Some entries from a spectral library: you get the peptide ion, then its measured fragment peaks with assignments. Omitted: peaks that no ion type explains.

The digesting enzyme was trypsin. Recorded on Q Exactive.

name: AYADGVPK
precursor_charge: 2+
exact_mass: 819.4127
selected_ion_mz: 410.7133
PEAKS
mz=159.08 int=0.01 [internal-AD-CO]
mz=187.07 int=0.02 [internal-AD]
mz=207.11 int=0.81 [a2]
mz=226.16 int=0.15 [y2-H2O]
mz=235.11 int=0.19 [b2]
mz=244.09 int=0.10 [internal-ADG]
mz=244.17 int=1.00 [y2]
mz=343.16 int=0.02 [internal-ADGV]
mz=400.26 int=0.09 [y4]
mz=515.28 int=0.08 [y5]
mz=586.32 int=0.34 [y6]
mz=749.39 int=0.02 [y7]
Conf.: 99%

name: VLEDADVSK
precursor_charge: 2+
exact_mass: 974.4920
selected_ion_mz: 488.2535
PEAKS
mz=159.08 int=0.14 [internal-DA-CO]
mz=169.10 int=0.05 [internal-VS-H2O]
mz=185.17 int=1.00 [a2]
mz=187.07 int=0.05 [internal-DA]
mz=187.11 int=0.11 [internal-VS]
mz=213.16 int=0.26 [b2]
mz=215.10 int=0.10 [internal-DV]
mz=215.14 int=0.09 [internal-LE-CO]
mz=216.14 int=0.06 [y2-H2O]
mz=234.15 int=0.35 [y2]
mz=243.13 int=0.08 [internal-LE]
mz=245.08 int=0.03 [internal-ED]
mz=286.14 int=0.03 [internal-ADV]
mz=302.10 int=0.14 [internal-DAD]
mz=302.13 int=0.02 [internal-DVS]
mz=333.21 int=0.23 [y3]
mz=358.16 int=0.03 [internal-LED]
mz=373.17 int=0.03 [y7-H2O 2+]
mz=401.17 int=0.06 [internal-DADV]
mz=431.14 int=0.20 [internal-EDAD]
mz=448.24 int=0.11 [y4]
mz=519.28 int=0.20 [y5]
mz=634.31 int=0.29 [y6]
mz=643.29 int=0.02 [b6]
mz=745.34 int=0.16 [y7-H2O]
mz=763.35 int=0.79 [y7]
mz=876.43 int=0.36 [y8]
Conf.: 99%

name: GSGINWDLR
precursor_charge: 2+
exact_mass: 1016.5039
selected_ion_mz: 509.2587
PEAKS
mz=158.09 int=0.02 [y1-NH3]
mz=159.09 int=0.11 [immonium W]
mz=171.11 int=0.07 [internal-GI]
mz=175.12 int=0.20 [y1]
mz=184.07 int=0.22 [b3-H2O]
mz=200.14 int=0.01 [internal-IN-CO]
mz=201.12 int=0.04 [internal-DL-CO]
mz=202.08 int=0.06 [b3]
mz=228.13 int=0.02 [internal-IN]
mz=229.12 int=0.04 [internal-DL]
mz=271.18 int=0.07 [y2-NH3]
mz=273.13 int=0.04 [internal-NW-CO]
mz=285.16 int=0.01 [internal-GIN]
mz=287.17 int=0.18 [a4]
mz=288.20 int=0.90 [y2]
mz=297.16 int=0.01 [b4-H2O]
mz=301.13 int=0.06 [internal-NW]
mz=315.17 int=0.01 [b4]
mz=386.20 int=0.01 [y3-NH3]
mz=403.23 int=0.16 [y3]
mz=416.16 int=0.05 [internal-NWD]
mz=589.31 int=0.25 [y4]
mz=686.33 int=0.15 [y5-NH3]
mz=703.35 int=1.00 [y5]
mz=816.44 int=0.06 [y6]
mz=873.46 int=0.18 [y7]
Conf.: 99%